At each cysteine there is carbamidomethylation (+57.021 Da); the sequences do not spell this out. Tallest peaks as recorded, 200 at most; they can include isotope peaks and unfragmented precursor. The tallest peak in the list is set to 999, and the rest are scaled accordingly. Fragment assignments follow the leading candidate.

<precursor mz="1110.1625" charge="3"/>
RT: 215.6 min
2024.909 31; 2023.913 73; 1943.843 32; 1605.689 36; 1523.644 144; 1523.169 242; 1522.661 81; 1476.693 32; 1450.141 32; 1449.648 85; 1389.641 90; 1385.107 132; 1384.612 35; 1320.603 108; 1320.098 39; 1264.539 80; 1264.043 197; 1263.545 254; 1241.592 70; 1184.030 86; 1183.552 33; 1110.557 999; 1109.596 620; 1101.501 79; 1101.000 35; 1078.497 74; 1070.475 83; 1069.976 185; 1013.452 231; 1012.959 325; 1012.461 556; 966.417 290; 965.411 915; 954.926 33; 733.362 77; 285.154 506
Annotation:
* 285.154 = b3
* 954.926 = y17-H2O^2
* 1012.461 = y18^2
* 1012.959 = y18^2 isotope
* 1013.452 = y18^2 2nd isotope
* 1069.976 = y19^2
* 1070.475 = y19^2 isotope
* 1183.552 = y21^2
* 1263.545 = y22^2
* 1264.043 = y22^2 isotope
* 1264.539 = y22^2 2nd isotope
* 1320.098 = y23^2
* 1320.603 = y23^2 isotope
* 1384.612 = y24^2
* 1389.641 = y12
* 1476.693 = y13
* 1522.661 = y26^2
* 1523.169 = y26^2 isotope
* 2023.913 = y18
* 2024.909 = y18 isotope
Proposed peptide: NAVFEELCNLDPTFAMSPDYADRKENANP
Posterior probability: 0.90
Mods: only the fixed ones; Chemical formula: C143H214N38O50S2; Theoretical neutral mass: 3327.4812 Da; Precursor error: -4.7 ppm; Protein's organism: Pseudomonas putida; Residues whose order the peaks leave open: N1-V3, F4-E5, N9-L10, P12-M16, P18-P29

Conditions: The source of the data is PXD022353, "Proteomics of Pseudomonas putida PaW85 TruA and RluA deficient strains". Sample species: Pseudomonas putida KT2440. Sample details: strain: PaW85 (KT2440 isogenic); material: whole cells; genotype: wild type; medium: M9 glucose + casamino acids; time: mid-log phase. Enzyme: trypsin. What were the spectra measured on? LTQ Orbitrap XL.